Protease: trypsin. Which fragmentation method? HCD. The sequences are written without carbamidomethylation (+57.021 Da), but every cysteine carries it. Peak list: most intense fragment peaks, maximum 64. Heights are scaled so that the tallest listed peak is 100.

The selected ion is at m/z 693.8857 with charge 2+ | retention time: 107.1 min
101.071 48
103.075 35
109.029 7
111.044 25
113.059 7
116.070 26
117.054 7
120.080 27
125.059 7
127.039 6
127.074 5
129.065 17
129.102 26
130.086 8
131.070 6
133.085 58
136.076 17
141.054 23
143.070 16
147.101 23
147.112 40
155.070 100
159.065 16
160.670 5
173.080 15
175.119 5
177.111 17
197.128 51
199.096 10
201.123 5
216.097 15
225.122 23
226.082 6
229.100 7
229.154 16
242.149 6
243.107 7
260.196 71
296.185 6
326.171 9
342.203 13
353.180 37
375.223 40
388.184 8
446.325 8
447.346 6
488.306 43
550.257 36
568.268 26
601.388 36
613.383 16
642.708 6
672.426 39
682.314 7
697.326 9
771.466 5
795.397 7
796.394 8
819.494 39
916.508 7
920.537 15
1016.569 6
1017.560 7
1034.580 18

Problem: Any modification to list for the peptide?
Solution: Yes, the peptide is modified: cyclisation to pyroglutamate on the N-terminus.

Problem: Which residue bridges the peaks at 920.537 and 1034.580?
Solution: The residue matching the gap of 114.043 is asparagine (N), residue mass 114.043.

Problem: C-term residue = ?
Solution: Lysine, i.e. K.

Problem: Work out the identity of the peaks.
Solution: y1 147.11 | y2 260.20 | y3 375.22 | y4 488.31 | y5 601.39 | y6 672.43 | y7 819.49 | y8 920.54 | y9 1034.58 | b2 225.12 | b3 353.18 | b5 568.27 | y1-H2O 129.10 | y1-NH3 130.09 | y9-H2O 1016.57 | y9-NH3 1017.56 | b5-H2O 550.26 | b6-H2O 697.33 | a2 197.13 | NT internal 216.10 | IQ internal 242.15 | QN internal 243.11 | ILD internal 342.20 | imm. Q 101.07 | imm. F 120.08

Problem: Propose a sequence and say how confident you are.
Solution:
  [Gln->pyro-Glu]-QIQNTFAILDLK: 99%

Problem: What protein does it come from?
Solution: Uncharacterized protein C8orf74 (C8orf74, Q6P047), residues 240 to 251.

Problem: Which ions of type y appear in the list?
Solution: y1, y2, y3, y4, y5, y6, y7, y8 and y9.

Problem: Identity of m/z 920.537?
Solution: The peak at m/z 920.537 is y8: the last 8 residues (TFAILDLK), charge 1+.